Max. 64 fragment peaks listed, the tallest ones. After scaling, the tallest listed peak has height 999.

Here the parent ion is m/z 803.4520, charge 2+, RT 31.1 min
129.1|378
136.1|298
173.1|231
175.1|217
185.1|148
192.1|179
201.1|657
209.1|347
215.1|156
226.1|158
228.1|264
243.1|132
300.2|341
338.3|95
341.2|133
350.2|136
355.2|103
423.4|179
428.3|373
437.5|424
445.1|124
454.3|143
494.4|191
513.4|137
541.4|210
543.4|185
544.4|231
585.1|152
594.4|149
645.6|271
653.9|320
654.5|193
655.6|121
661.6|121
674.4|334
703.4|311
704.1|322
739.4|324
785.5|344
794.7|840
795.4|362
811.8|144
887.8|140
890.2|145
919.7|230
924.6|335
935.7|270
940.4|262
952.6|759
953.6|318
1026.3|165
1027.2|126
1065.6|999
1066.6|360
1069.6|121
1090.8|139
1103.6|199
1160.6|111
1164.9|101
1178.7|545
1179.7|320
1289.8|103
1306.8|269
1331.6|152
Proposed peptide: SIVQIIYDENRKK
Assignment confidence: 0.50
Alternative assignments: SLVQIIYDENRKK 0.50
Mass alone cannot separate the I and L versions.
Measured neutral mass: 1604.889 Da
Fragment annotation, assuming the first:
y1-H2O	129.1
imm Y	136.1
a2	173.1
b2	201.1
b3	300.2
b4	428.3
a5	513.4
b5	541.4
y10++	653.9
b6	654.5
y5	674.4
y11++	703.4
precursor-H2O++	794.7
precursor-NH3++	795.4
y7	952.6
y7 isotope	953.6
y8	1065.6
y8 isotope	1066.6
y9	1178.7
y9 isotope	1179.7
y10	1306.8

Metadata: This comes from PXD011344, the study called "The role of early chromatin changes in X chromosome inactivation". Organism: Mus musculus. The sample: strain: TX1072 female embryonic stem cell line or derived clone; material: embryonic stem cell nuclear extract; extract: anti-FLAG immunoprecipitation, on-bead digest. The enzyme used for digestion was trypsin. MS instrument: Orbitrap Fusion | fragmentation: HCD. Fragment masses are of low resolution, good to about 0.5 m/z.